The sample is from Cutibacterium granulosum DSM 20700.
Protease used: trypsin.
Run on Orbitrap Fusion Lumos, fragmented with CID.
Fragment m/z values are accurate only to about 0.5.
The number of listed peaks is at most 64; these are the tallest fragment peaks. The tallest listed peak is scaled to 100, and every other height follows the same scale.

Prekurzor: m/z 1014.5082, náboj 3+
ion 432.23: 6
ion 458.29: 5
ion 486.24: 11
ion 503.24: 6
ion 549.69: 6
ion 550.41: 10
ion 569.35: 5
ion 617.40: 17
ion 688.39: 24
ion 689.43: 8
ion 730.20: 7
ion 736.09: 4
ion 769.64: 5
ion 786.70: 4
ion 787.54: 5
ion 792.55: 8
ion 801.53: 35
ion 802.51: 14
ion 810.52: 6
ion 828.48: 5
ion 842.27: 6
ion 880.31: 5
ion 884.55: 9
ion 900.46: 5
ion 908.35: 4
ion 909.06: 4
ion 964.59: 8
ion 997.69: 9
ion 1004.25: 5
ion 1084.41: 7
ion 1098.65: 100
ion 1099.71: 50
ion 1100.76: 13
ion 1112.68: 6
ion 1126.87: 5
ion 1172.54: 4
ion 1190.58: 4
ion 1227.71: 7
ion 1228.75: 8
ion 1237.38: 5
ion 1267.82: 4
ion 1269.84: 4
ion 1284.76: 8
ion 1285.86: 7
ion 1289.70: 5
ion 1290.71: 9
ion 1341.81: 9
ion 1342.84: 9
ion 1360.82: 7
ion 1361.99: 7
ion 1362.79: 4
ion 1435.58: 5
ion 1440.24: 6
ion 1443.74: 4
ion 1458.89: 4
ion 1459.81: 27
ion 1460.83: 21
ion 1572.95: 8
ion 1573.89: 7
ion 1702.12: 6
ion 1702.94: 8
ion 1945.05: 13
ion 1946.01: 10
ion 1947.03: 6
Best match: AVGIDLGTTNSC[Carbamidomethyl]VAVLEGGEPTVIANAEGAR
Reliability: high, 90%
Lower-ranked matches: -
Molecular formula: C127H213N37O47S | Monoisotopic mass: 3040.5135 Da | Explained intensity: 57% | Protein: Chaperone protein DnaK (dnaK, U1FCX6) | Organism: Cutibacterium granulosum | Neutral mass: 3040.503 Da | Residues the ladder does not order: A1-L6, G7-T9, N10-V15, P21-T22, E28-R31
Interpreted peaks: y4 (432.23), y5-NH3 (486.24), y5 (503.24), b6 (569.35), y6 (617.40), y7 (688.39), y7 isotope (689.43), b15²⁺ (730.20), y15²⁺ (736.09), b16²⁺ (786.70), y16²⁺ (792.55), y8 (801.53), y8 isotope (802.51), b9-H2O (810.52), b9 (828.48), y9 (900.46), y11 (1098.65), y11 isotope (1099.71), b12-NH3 (1172.54), y12 (1227.71), y25²⁺ (1237.38), y13-NH3 (1267.82), y13 (1284.76), y13 isotope (1285.86), y14 (1341.81), y14 isotope (1342.84), b15 (1458.89)